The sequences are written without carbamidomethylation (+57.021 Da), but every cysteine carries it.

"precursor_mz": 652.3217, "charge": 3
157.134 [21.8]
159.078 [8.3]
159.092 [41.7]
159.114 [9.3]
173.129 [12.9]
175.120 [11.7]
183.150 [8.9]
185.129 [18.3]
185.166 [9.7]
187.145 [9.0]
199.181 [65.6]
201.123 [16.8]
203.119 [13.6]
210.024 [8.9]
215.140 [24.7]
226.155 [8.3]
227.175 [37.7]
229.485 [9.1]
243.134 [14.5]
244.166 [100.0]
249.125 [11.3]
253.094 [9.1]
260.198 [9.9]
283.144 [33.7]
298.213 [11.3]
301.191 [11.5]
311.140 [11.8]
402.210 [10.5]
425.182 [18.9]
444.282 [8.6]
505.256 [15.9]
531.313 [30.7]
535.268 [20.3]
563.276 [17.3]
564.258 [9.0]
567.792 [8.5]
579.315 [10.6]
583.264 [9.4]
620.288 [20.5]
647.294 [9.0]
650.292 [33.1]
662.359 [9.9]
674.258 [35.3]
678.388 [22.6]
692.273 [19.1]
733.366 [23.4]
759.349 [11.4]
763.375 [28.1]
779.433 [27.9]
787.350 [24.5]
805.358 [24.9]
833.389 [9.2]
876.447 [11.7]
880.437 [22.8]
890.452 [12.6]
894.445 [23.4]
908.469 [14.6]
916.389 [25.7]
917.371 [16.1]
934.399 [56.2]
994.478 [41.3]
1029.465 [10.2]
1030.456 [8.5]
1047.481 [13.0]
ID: EFYHDIEIETFSSIPK
Reliability: high
Calculated mass: 1953.9360 Da
Precursor mass error: +3.7 ppm
Cleavages seen: 9 of 15
Residues whose order the peaks leave open: E1-D5, S13-I14, P15-K16
Ion assignments:
* 226.155 = y2-H2O+
* 244.166 = y2+
* 249.125 = a2+
* 444.282 = y4+
* 531.313 = y5+
* 674.258 = b5-H2O+
* 678.388 = y6+
* 692.273 = b5+
* 779.433 = y7+
* 787.350 = b6-H2O+
* 805.358 = b6+
* 890.452 = y8-H2O+
* 908.469 = y8+
* 916.389 = b7-H2O+
* 934.399 = b7+
* 1029.465 = b8-H2O+
* 1047.481 = b8+

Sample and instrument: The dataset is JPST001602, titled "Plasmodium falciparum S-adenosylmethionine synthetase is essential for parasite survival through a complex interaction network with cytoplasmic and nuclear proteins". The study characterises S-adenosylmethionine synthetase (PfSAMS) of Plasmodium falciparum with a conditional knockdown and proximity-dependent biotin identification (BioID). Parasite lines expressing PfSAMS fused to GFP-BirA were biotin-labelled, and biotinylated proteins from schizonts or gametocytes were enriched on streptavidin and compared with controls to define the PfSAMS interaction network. Recorded for this sample: organism: Plasmodium falciparum; strain: NF54; extract: streptavidin pull-down of biotinylated proteins; method: nanoLC-MS/MS Orbitrap Exploris 480 DDA positive mode. Protease: trypsin. Fragmentation type: HCD.